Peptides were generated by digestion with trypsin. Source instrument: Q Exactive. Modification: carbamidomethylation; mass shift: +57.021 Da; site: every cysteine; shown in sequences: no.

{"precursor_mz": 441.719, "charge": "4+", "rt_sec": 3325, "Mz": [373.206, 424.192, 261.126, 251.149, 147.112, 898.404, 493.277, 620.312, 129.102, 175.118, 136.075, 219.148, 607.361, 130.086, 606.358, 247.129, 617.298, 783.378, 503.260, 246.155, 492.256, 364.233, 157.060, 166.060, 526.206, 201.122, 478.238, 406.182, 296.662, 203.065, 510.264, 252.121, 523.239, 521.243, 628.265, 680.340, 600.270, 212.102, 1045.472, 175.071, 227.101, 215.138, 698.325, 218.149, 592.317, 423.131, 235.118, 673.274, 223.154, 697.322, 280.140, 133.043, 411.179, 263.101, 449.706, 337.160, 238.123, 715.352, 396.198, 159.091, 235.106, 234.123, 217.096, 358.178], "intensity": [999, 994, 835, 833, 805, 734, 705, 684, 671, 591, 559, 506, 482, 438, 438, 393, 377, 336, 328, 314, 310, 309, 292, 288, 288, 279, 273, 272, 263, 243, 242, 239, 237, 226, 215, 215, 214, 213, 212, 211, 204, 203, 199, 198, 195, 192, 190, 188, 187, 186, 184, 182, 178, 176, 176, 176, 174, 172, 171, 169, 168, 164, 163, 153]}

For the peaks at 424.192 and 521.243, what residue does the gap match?
The residue mass of proline (P) is 97.053, which matches the gap of 97.051.

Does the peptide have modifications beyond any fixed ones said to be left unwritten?
No, there is none to report.

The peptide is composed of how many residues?
16 residues in total.

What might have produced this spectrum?
1) AAHGSPVVFDCIHPEK (0.99)

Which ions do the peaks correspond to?
129.102: y1-H2O
130.086: y1-NH3
133.043: immonium C(cam)
147.112: y1
252.121: b6-H2O++
261.126: b6++
280.140: b3
337.160: b4
373.206: y3
396.198: a5
406.182: b5-H2O
411.179: CIH internal
423.131: FDC internal
424.192: b5
449.706: y7++
492.256: y4-H2O
510.264: y4
521.243: b6
523.239: y8++
526.206: DCIH internal
592.317: a7
620.312: b7
783.378: y6
898.404: y7
1045.472: y8
Likely also present: IHIELPNEQAR (3+, m/z 440.57): y1 175.118, y2 246.155, b2 251.149, b3 364.233, b4 493.277, b5 606.358, y5 617.298